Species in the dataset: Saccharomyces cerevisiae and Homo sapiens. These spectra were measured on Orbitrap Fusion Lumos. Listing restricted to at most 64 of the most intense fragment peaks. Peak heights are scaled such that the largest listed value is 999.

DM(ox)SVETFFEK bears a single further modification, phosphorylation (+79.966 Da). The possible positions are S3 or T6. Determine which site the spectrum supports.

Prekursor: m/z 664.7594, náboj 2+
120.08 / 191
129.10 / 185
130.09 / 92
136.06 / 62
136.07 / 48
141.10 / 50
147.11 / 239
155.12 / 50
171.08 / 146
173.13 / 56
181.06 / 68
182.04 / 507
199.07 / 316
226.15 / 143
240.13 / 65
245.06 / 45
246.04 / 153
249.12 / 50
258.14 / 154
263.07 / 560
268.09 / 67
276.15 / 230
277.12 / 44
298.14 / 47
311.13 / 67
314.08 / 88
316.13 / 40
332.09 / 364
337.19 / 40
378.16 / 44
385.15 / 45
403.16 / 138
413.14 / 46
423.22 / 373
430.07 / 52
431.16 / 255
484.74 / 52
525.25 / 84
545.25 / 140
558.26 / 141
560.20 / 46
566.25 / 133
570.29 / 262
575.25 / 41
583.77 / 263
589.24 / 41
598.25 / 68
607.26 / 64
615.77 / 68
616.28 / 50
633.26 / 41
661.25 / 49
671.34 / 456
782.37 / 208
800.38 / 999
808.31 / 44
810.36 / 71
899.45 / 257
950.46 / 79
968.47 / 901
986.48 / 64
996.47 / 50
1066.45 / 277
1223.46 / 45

Modification at S3 explains y5 at 671.34, y6 at 800.38 and y7 at 899.45; modification at T6 does not. The site of modification is S3; the peptide is DM(ox)S(ph)VETFFEK.

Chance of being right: 0.99
Ion assignments: 120.08 (Imm-F); 129.10 (y1-18); 130.09 (y1-17); 147.11 (y1); 199.07 (b2-64); 245.06 (b2-18); 249.12 (int. TF); 258.14 (y2-18); 263.07 (b2); 276.15 (y2); 277.12 (int. FE); 332.09 (b3-98); 378.16 (int. ETF); 423.22 (y3); 430.07 (b3); 431.16 (b4-98); 484.74 (y8-98^2); 558.26 (y9-98^2); 560.20 (b5-98); 570.29 (y4); 615.77 (precursor-98^2); 616.28 (precursor-98^2 13C); 661.25 (b6-98); 671.34 (y5); 782.37 (y6-18); 800.38 (y6); 808.31 (b7-98); 899.45 (y7); 968.47 (y8-98); 1066.45 (y8)